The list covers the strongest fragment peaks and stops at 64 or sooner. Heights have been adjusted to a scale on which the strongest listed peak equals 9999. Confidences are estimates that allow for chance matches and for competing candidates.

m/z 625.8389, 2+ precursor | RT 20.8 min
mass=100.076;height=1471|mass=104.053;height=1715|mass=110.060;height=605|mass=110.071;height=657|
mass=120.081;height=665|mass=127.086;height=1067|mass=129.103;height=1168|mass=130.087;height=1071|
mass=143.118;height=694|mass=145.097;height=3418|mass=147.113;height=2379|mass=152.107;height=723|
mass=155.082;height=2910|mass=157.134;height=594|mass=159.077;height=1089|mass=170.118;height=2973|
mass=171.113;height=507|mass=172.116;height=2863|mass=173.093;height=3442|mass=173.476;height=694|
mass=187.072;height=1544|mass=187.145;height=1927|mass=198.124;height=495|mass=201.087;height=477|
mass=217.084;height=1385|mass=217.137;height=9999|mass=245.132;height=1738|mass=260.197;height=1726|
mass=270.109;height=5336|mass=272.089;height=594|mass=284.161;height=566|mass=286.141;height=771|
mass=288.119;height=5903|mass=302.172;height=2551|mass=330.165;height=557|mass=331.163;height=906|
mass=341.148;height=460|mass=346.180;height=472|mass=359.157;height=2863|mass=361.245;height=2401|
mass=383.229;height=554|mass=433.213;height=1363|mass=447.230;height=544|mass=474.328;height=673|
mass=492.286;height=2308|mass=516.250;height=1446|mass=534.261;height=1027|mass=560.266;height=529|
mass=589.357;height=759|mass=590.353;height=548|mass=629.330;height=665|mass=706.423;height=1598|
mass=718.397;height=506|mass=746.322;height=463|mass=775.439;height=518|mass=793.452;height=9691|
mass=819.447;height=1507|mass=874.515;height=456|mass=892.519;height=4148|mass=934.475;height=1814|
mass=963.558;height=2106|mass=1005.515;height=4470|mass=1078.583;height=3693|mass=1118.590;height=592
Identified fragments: 147.113 = y1 +K; 260.197 = y2 +I; 361.245 = y3 +T; 492.286 = y4 +M; 706.423 = y5 +K(+86.04); 793.452 = y6 +S; 892.519 = y7 +V; 963.558 = y8 +A; 1078.583 = y9 +D; 173.093 = b2 +AT; 288.119 = b3 +D; 359.157 = b4 +A; 129.103 = y1-18; 130.087 = y1-17; 775.439 = y6-18; 874.515 = y7-18; 155.082 = b2-18; 270.109 = b3-18; 341.148 = b4-18; 145.097 = a2; 331.163 = a4; 143.118 = int(AV-28); 159.077 = int(DA-28); 171.113 = int(AV); 187.072 = int(DA); 217.084 = int(TD); 284.161 = int(SK(+86.04)-18); 286.141 = int(DAV); 302.172 = int(SK(+86.04)); 346.180 = int(K(+86.04)M); 433.213 = int(SK(+86.04)M); 447.230 = int(K(+86.04)MT); 534.261 = int(SK(+86.04)MT); 104.053 = imm(M)
Possible identities:
#1 ATDAVSK(+86.04)MTIK	high
Modified residues: hydroxyisobutyrylation on K7 | Molecular formula: C53H95N13O19S | Bond coverage: 9 of 10 | From protein: Sorting nexin-1 (Snx1, Q9WV80) | Taxon: Mus musculus | Neutral mass: 1249.663 Da | Residues the ladder does not order: A1-T2

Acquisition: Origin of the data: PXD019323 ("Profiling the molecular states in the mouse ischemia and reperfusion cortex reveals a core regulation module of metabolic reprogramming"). Source species: Mus musculus. Digestion was done with trypsin. Measured on Q Exactive Plus (HCD).